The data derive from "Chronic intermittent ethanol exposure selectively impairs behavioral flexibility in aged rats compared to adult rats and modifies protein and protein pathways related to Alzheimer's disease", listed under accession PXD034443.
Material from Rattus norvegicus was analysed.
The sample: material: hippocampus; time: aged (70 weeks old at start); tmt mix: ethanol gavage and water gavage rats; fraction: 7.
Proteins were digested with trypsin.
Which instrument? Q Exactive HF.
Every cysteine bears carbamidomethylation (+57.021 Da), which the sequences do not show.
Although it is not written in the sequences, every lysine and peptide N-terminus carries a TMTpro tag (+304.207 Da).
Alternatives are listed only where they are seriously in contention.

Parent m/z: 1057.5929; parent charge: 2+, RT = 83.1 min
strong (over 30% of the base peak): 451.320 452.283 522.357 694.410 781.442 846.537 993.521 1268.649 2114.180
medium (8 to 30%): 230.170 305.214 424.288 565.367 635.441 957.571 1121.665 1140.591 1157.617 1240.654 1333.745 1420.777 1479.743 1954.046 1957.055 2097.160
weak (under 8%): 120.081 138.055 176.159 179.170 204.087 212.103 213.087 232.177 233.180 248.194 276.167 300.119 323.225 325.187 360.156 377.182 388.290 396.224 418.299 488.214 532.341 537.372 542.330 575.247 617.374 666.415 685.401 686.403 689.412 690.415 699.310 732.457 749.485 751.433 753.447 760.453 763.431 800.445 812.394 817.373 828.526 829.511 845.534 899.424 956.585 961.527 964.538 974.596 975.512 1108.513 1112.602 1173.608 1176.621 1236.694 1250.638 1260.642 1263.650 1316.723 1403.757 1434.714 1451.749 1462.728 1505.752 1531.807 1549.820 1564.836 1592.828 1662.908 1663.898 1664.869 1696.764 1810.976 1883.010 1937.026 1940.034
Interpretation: FLESPDFQPNIAK
Match probability: 0.99
Not ruled out: none in contention
Modifications: only the fixed ones; Monoisotopic mass: 2113.1705 Da; Cleavages seen: 12 of 12; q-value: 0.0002; Measured neutral mass: 2113.171 Da; Order not shown by the fragments: none
Assignments: 451.320: y1 | 522.357: y2 | 635.441: y3 | 749.485: y4 | 846.537: y5 | 974.596: y6 | 1121.665: y7 | 1236.694: y8 | 1333.745: y9 | 1420.777: y10 | 1549.820: y11 | 1662.908: y12 | 452.283: b1 | 565.367: b2 | 694.410: b3 | 781.442: b4 | 993.521: b6 | 1140.591: b7 | 1268.649: b8 | 1479.743: b10 | 1592.828: b11 | 732.457: y4-NH3 | 829.511: y5-NH3 | 957.571: y6-NH3 | 1316.723: y9-NH3 | 1403.757: y10-NH3 | 1531.807: y11-H2O | 763.431: b4-H2O | 975.512: b6-H2O | 1250.638: b8-H2O | 1462.728: b10-NH3 | 424.288: a1 | 537.372: a2 | 666.415: a3 | 753.447: a4 | 1112.602: a7 | 1240.654: a8 | 1451.749: a10 | 1564.836: a11 | 2114.180: p | 212.103: PN internal | 213.087: PD internal | 300.119: SPD internal | 325.187: PNI internal | 360.156: PDF internal | 396.224: PNIA internal | 488.214: PDFQ internal | 699.310: PDFQPN internal | 120.081: imm F | 305.214: tag ion